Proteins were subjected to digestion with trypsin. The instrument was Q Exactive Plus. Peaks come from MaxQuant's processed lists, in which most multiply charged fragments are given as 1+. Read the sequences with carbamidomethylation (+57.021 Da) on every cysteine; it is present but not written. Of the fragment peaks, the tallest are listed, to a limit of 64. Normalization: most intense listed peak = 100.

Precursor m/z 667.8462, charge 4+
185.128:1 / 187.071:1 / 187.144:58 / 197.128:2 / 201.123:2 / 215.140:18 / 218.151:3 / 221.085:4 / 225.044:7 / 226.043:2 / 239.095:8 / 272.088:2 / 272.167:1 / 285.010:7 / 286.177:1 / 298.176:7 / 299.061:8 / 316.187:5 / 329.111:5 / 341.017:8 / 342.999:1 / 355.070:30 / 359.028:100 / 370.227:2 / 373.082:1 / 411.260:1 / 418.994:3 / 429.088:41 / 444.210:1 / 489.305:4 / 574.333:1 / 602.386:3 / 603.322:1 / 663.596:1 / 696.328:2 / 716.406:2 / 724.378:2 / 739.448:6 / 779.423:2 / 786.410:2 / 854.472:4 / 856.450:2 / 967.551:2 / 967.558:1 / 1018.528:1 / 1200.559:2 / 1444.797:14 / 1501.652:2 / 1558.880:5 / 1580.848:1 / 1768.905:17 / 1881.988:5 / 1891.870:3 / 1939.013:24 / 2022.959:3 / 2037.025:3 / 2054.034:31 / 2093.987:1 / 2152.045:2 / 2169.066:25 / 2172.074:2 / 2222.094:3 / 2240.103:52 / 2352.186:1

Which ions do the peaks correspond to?
187.14  a_2+
2240.10  y_21+
2054.03  y_19+
2169.07  y_20+
1939.01  y_18+
215.14  b_2+
1768.91  y_16+
298.18  b_3-H2O+
739.45  y_7+
316.19  b_3+
1881.99  y_17+
489.31  y_5+
854.47  y_8+
218.15  y_2+
2037.03  y_19-NH3+
2222.09  y_21-H2O+
602.39  y_6+
856.45  y_15++
2152.05  y_20-NH3+
197.13  b_2-H2O+
201.12  y_2-NH3+
370.23  y_7++
185.13  internal IA
967.56  y_9+
187.07  internal AD
411.26  b_4-H2O+
663.60  precursor-NH3++++
286.18  internal TIA
1580.85  y_14+

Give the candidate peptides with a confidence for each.
TLTIADN(deam)GIGMNRDEVIDHLGTIAK (0.95)

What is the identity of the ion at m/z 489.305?
The signal at m/z 489.305 is annotated y_5+: the last 5 residues (GTIAK), charge 1+.

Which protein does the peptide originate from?
Chaperone protein HtpG (htpG, A0AB37VPK7), residues 75 to 99; the same sequence is also encoded elsewhere (other genes: 1).

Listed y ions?
y2, y5, y6, y7, y8, y9, y14, y15, y16, y17, y18, y19, y20 and y21.

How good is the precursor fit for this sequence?
Theoretical m/z 667.8457; mass error +0.7 ppm.